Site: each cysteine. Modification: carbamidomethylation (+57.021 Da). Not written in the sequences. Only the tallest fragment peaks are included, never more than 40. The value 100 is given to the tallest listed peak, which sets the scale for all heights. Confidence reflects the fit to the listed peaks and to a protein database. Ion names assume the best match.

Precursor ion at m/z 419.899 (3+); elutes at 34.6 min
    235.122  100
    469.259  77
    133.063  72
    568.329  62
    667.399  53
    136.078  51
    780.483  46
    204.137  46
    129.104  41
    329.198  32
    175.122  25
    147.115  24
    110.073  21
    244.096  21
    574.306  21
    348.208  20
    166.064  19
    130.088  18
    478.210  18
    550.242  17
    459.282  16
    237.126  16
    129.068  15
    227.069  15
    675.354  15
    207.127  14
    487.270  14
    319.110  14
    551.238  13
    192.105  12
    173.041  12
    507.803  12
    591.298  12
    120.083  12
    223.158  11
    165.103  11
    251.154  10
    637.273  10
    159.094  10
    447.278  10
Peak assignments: 175.122 is y1+ +R, 329.198 is y3+ +PG, 165.103 is y3++, 469.259 is y5+ +GT[Dehydrated], 568.329 is y6+ +V, 667.399 is y7+ +V, 780.483 is y8+ +I, 507.803 is y10++ +PH, 244.096 is b2+ +DQ, 478.210 is b4+ +PH, 591.298 is b5+ +I, 227.069 is b2-NH3+, 348.208 is PHI internal, 447.278 is PHIV internal, 110.073 is imm. H
Match: DQPHIVVGT[Dehydrated]PGR
Confidence: high, 85%
Alternatives: something unlisted (very low, 15%)
Mods: dehydration on T9
Calculated monoisotopic mass: 1256.6626 Da
Matched intensity: 42%
Bonds covered: 7 of 11
Measured neutral mass: 1256.675 Da

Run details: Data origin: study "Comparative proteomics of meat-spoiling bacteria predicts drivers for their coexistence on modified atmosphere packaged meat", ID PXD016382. Experimental condition: material: bacterial cells; medium: meat simulation medium; time: exponential growth phase. Peptides were generated by digestion with trypsin. Acquired on Q Exactive HF-X with HCD.